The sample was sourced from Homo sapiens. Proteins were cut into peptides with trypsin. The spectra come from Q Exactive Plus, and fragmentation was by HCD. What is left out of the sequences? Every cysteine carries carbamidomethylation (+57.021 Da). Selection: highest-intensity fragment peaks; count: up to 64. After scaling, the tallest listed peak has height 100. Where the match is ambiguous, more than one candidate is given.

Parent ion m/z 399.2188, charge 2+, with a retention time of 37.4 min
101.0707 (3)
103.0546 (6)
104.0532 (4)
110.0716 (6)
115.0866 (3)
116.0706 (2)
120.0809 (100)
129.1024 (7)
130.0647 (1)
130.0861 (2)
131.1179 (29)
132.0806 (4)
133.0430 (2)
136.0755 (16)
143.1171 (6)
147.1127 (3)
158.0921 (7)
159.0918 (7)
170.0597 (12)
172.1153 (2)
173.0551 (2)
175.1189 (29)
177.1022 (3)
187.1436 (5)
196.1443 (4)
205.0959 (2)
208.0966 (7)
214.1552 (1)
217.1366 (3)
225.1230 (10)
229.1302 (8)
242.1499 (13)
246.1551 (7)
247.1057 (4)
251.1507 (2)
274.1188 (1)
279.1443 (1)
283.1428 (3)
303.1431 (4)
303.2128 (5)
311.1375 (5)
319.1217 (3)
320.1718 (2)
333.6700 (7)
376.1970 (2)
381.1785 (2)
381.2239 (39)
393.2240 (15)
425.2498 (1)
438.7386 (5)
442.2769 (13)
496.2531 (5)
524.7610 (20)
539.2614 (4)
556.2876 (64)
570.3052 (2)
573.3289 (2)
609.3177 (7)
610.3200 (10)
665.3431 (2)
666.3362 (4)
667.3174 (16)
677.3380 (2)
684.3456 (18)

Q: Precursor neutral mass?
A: 796.423 Da, which is the difference m/z − 1.00728 multiplied by 2.

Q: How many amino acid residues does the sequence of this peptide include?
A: A total of 7 residues.

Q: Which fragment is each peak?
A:
101.07,immonium Q
104.05,immonium M
158.09,y1-NH3
175.12,y1
208.10,b2-NH3
225.12,b2
229.13,y2-NH3
246.16,y2
425.25,y4-NH3
442.28,y4
556.29,y5-NH3

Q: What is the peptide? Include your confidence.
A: [Gln->pyro-Glu]-QLMVPAR
Chance of being right: 0.95

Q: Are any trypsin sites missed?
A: Zero.

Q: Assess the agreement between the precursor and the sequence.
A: Using the theoretical m/z of 399.2205, one obtains an error of -4.4 ppm.